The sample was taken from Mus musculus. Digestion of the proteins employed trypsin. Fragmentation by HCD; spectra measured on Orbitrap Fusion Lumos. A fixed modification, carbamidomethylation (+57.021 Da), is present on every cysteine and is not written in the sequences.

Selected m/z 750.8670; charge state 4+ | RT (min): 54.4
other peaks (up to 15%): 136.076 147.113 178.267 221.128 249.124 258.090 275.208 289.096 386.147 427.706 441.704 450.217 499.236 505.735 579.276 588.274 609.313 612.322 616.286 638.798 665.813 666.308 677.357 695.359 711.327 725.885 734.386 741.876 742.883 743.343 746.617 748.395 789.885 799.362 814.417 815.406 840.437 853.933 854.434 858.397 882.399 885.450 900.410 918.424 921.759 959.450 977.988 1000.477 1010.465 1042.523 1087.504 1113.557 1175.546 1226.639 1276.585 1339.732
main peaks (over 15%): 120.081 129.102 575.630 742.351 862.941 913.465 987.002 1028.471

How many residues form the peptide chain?
Number of residues: 26.

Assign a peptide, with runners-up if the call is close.
1) KYESAYGTQFTPCQLLLDHANNSSKK (0.99)

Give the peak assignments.
  120.081 immonium F
  129.102 y1-18
  136.076 immonium Y
  147.113 y1
  221.128 FT-28 internal
  249.124 FT internal
  258.090 PC internal
  275.208 y2
  289.096 CQ internal
  386.147 PCQ internal
  441.704 b8-18^2
  499.236 PCQL internal
  505.735 b9-18^2
  575.630 y15^3
  579.276 b5
  588.274 b10^2
  609.313 y16^3
  638.798 b11^2
  677.357 y6
  725.885 y13-17^2
  742.351 b6
  746.617 precursor-17^4
  748.395 y7
  799.362 b7
  814.417 y14^2
  853.933 y15-18^2
  854.434 y15-17^2
  862.941 y15^2
  882.399 b8-18
  885.450 y8
  900.410 b8
  913.465 y16^2
  977.988 y17-18^2
  987.002 y17^2
  1000.477 y9
  1010.465 b9-18
  1028.471 b9
  1042.523 y18-17^2
  1113.557 y10
  1175.546 b10
  1226.639 y11
  1276.585 b11
  1339.732 y12

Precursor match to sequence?
-1.9 ppm, based on a calculated m/z of 750.8685.

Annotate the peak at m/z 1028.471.
m/z: 1028.471 | Ion: b9 | Description: the first 9 residues (KYESAYGTQ), charge 1+

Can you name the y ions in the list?
y1, y2, y6, y7, y8, y9, y10, y11, y12, y14, y15, y16 and y17.

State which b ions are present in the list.
b5, b6, b7, b8, b9, b10 and b11.